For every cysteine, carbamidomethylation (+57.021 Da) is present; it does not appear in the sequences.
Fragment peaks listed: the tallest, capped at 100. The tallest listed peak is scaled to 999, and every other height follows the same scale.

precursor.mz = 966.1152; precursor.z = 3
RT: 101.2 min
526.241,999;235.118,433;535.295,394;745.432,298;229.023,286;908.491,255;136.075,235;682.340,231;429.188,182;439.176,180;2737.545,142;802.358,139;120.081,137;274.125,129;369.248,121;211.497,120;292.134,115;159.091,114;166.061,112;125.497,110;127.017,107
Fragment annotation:
292.134 y2
429.188 y3
526.241 y4
535.295 b5
745.432 b7
908.491 b8
235.118 internal PH
136.075 imm Y
159.091 imm W
Possible peptides:
  VHGQLPLYGMTIEESEDEWGVPHCL: probable
PTMs: only the fixed ones
Molecular formula: C128H190N32O41S2
Theoretical neutral mass: 2895.3208 Da
Precursor mass error: +1.0 ppm
Bond coverage: 6 of 24
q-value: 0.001
Protein match: FERM, ARHGEF and pleckstrin domain-containing protein 1 (FARP1, Q9Y4F1)
Protein positions: 801-825
Observed mass: 2895.324 Da
Termini: one end was not made by the enzyme
Order not fixed by the main ion series: V1-L5, P6-L7, G9-V21, C24-L25

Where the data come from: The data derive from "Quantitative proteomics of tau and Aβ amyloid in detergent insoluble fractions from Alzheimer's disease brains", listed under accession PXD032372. The sample was taken from Homo sapiens. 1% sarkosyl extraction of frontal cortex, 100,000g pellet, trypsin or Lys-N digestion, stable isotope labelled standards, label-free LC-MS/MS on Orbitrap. Cleaved with trypsin. Peptides were fragmented with HCD and the spectra were recorded on Orbitrap Eclipse.